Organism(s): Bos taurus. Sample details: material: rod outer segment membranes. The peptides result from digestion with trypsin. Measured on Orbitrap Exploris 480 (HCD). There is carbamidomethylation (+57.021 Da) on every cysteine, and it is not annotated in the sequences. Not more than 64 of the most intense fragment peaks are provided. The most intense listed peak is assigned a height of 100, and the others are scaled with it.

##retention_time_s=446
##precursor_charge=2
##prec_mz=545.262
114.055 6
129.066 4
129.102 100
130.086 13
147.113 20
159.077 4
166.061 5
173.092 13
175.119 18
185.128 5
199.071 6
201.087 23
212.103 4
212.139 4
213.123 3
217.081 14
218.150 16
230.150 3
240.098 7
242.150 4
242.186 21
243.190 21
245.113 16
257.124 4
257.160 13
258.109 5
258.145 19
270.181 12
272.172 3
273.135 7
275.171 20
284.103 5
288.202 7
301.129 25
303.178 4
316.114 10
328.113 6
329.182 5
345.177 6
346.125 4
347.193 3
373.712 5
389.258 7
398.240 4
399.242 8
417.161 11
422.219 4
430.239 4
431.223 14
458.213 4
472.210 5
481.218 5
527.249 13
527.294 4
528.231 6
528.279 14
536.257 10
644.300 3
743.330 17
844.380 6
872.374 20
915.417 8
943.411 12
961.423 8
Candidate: [Acetyl]-ADDRKDEAK 0.99
Mods: acetylation on the N-terminus
Bonds covered: 6 of 8
Protein match: Microtubule-associated protein (MAP2, F1MEW3)
Protein positions: 2-10
Observed mass: 1088.509 Da
Order not fixed by the main ion series: R4-D6
Labelled peaks:
- y1 +K, 147.113
- y2 +A, 218.150
- y3 +E, 347.193
- y6^2 +RKD, 373.712
- y7^2 +D, 431.223
- b1 +[Acetyl]-A, 114.055
- b6, 743.330
- b7 +E, 872.374
- b8 +A, 943.411
- b8^2, 472.210
- y1-H2O, 129.102
- y1-NH3, 130.086
- y3-H2O, 329.182
- y7-H2O^2, 422.219
- a2, 201.087
- a3, 316.114
- a7, 844.380
- a8, 915.417
- precursor-H2O^2, 536.257